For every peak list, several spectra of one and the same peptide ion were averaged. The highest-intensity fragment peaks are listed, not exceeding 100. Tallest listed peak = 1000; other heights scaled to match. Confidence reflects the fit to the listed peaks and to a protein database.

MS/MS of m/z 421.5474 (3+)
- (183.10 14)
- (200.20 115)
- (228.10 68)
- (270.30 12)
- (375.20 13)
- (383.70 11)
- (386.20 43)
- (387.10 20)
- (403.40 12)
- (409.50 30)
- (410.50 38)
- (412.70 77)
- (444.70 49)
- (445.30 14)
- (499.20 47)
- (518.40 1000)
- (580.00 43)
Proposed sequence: NIFAYDNHLR
Probability correct: 90%
Alternatives: none in contention
Modified residues: none | Elemental formula: C57H83N17O16 | Bond coverage: 3 of 9 | From protein: Small ribosomal subunit protein mS42 (SPBC3H7.04, O74379) | Location: 26-35
Ions assigned:
200.20,a2
228.10,b2
409.50,y6++
444.70,y7++
518.40,y8++

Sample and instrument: This sample is of Schizosaccharomyces pombe origin. Peptide fragmentation: CID. Fragment masses are of low resolution, good to about 0.5 m/z.